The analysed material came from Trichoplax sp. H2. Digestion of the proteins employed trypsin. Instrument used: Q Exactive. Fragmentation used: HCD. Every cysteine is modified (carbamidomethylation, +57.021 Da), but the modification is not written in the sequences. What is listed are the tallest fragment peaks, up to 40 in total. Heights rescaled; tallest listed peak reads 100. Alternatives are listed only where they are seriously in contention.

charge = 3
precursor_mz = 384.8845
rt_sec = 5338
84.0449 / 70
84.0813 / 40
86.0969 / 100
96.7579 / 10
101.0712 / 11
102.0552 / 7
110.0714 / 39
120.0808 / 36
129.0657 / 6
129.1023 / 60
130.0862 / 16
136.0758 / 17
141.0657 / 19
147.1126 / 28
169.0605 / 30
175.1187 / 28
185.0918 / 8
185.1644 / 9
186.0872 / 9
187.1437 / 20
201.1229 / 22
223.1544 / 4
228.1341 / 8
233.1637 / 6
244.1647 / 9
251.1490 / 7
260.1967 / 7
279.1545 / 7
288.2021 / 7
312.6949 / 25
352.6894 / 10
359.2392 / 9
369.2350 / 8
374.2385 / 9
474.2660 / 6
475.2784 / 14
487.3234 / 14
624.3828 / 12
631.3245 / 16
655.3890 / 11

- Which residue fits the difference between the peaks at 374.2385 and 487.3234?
  The spacing of 113.0849 matches leucine or isoleucine (L/I), whose residue mass is 113.0841.

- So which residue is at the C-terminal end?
  The residue is lysine (K).

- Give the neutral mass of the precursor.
  1151.632 Da, found by subtracting 1.00728 from the m/z and multiplying the difference by 3.

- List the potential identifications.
  EGQTIHINLK, probability 99%

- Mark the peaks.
  imm. E-18 (84.0449), imm. K-17 (84.0813), imm. L/I (86.0969), imm. Q (101.0712), a1 (102.0552), imm. H (110.0714), y1-18 (129.1023), y1-17 (130.0862), y1 (147.1126), b2-18 (169.0605), int GQ (186.0872), int IH-28 (223.1544), int IN (228.1341), y4^2 (244.1647), int IH (251.1490), y2 (260.1967), y5^2 (312.6949), y6^2 (369.2350), y3 (374.2385), y8-17^2 (475.2784), y4 (487.3234), y5 (624.3828)

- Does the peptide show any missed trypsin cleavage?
  Zero missed sites.

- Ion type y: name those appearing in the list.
  y1, y2, y3, y4, y5 and y6.